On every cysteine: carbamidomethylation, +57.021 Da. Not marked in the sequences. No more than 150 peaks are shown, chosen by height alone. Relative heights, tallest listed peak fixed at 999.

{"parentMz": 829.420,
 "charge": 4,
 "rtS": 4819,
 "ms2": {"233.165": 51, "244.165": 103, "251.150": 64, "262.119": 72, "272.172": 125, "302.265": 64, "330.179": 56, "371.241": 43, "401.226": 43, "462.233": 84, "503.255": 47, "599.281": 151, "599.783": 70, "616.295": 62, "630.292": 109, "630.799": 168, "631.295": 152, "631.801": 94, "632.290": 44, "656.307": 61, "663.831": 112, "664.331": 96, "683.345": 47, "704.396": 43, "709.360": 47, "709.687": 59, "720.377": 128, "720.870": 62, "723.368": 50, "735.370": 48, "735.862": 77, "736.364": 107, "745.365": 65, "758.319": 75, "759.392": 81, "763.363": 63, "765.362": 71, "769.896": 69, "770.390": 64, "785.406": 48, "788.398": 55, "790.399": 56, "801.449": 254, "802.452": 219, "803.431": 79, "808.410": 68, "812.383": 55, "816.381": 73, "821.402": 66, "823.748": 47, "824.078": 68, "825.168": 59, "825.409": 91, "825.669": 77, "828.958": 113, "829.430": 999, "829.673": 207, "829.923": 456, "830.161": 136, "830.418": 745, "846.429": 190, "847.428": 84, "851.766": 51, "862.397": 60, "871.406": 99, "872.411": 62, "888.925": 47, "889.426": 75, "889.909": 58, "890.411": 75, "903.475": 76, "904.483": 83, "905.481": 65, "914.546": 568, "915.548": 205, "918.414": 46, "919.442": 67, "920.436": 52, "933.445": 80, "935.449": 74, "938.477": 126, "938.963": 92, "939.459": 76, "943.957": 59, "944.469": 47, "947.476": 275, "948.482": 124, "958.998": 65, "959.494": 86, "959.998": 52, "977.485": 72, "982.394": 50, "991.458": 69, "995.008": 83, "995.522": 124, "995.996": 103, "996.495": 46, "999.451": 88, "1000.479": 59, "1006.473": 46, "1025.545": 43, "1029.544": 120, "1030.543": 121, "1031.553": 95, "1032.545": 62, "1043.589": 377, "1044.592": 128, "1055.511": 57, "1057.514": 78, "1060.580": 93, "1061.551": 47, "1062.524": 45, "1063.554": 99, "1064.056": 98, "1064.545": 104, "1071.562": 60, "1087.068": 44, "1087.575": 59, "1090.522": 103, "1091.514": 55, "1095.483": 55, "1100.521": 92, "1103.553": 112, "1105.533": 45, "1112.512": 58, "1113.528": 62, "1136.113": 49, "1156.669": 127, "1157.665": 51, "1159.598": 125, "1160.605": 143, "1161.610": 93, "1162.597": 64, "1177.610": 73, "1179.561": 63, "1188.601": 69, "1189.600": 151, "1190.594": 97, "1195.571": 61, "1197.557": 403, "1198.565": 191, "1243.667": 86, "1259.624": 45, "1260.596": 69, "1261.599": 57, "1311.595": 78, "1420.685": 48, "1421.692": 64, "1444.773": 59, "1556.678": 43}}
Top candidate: KASVDDFPMVVHLVSDEKEQLTSEALEAAR
Certainty: 0.99
Other contenders: n/a
Mods: none
Matched intensity: 20%
Protein match: Uncharacterized protein (Esi_0148_0063, D8LFF2)
Organism: Ectocarpus siliculosus
Observed mass: 3313.651 Da
Order taken from the database: K1-D6, P8-M9, S15-E17, K18-E19, E24-A25, L26-R30
Explained peaks: 616.30 [b6], 663.83 [b12^2+], 664.33 [b12^2+ isotope], 709.36 [y19^3+], 720.38 [b13^2+], 723.37 [y13^2+], 735.37 [a7], 745.37 [b7-H2O], 759.39 [y7], 763.36 [b7], 769.90 [b14^2+], 770.39 [b14^2+ isotope], 823.75 [b22^3+], 824.08 [b22^3+ isotope], 825.17 [parent-NH3^4+], 846.43 [y8], 847.43 [y8 isotope], 888.93 [y16^2+], 889.43 [y16^2+ isotope], 919.44 [b25^3+], 935.45 [b17^2+], 938.48 [y17^2+], 947.48 [y9], 948.48 [y9 isotope], 991.46 [b9], 995.01 [y18^2+], 1055.51 [b19-NH3^2+], 1060.58 [y10], 1062.52 [a10], 1063.55 [y19^2+], 1064.06 [y19^2+ isotope], 1090.52 [b10], 1162.60 [y21^2+], 1188.60 [y11], 1189.60 [b11], 1190.59 [b11 isotope]
Looks chimeric with: LTSNSIEPLSFVVPR (2+), giving 272.17 [y2], 371.24 [y3], 914.55 [y8], 1043.59 [y9], 1156.67 [y10], 1444.77 [y13]

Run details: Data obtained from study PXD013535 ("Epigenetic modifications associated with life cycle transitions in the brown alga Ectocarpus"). The sample was obtained from Ectocarpus siliculosus. Conditions of this sample: strain: Ec32; material: histones from isolated nuclei; extract: acid-extracted histones, SDS-PAGE gel band, protease digest. Peptides were produced with trypsin as the protease. Spectra were recorded on Q Exactive HF-X using HCD fragmentation.